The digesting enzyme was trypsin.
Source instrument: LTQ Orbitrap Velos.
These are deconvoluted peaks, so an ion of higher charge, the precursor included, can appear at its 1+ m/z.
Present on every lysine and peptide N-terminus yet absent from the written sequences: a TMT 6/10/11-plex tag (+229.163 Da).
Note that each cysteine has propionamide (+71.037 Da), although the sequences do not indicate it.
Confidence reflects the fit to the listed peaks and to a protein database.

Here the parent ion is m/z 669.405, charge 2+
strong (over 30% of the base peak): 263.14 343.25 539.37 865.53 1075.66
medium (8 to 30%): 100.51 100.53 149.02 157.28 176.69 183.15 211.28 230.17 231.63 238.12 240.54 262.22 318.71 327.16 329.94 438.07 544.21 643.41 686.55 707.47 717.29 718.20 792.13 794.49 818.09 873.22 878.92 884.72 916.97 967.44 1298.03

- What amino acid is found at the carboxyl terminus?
  F, that is, phenylalanine.

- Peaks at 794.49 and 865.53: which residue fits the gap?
  The gap equals 71.04 and corresponds to alanine (A), which has a residue mass of 71.04.

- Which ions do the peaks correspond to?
  263.14 is y2 | 343.25 is b1 | 539.37 is b3 | 707.47 is b5 | 794.49 is b6 | 865.53 is b7 | 1075.66 is b9 | 327.16 is int(PASA) | 230.17 is whole tag

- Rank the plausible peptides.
  LPVPASAPIPF [0.99]